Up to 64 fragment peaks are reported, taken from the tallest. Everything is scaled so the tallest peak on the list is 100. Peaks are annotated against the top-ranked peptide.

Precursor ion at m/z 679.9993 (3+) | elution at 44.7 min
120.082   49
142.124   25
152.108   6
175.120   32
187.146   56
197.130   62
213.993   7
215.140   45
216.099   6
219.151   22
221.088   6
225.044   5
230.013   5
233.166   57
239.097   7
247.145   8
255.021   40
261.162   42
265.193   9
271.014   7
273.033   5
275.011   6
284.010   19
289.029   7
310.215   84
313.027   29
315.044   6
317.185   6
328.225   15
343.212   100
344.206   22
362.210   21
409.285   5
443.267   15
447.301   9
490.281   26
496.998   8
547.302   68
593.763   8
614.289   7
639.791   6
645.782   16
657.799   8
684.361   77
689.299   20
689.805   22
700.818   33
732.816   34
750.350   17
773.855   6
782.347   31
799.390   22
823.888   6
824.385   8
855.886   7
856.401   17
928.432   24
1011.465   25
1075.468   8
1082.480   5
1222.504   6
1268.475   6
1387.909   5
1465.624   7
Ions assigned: imm F 120.082, y1 175.120, a2 187.146, b2-H2O 197.130, b2 215.140, internal-SQ 216.099, internal-FV-CO 219.151, internal-LF-CO 233.166, internal-FV 247.145, internal-LF 261.162, b3-H2O 310.215, b3 328.225, y3 343.212, internal-TLF 362.210, y4 490.281, y5 547.302, y11++ 645.782, y6 684.361, y12++ 689.299, y12++ iso1 689.805, y13-CH4SO++ 700.818, y13++ 732.816, y14-CH4SO++ 750.350, y14++ 782.347, y7 799.390, y15-CH4SO++ 823.888, y15-CH4SO++ iso1 824.385, y15++ 855.886, y8 928.432, y9-CH4SO 1011.465, y9 1075.468
Putative IDs: {"LTLFVSSSQM[Oxidation]EDHGFPAR": "almost certain"}
Mass error: +6.6 ppm
Explained intensity: 76%
Bond coverage: 14 of 17
Protein's organism: Homo sapiens
Observed mass: 2036.976 Da

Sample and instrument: Derived from Homo sapiens. The protease here was trypsin. Which fragmentation method? HCD.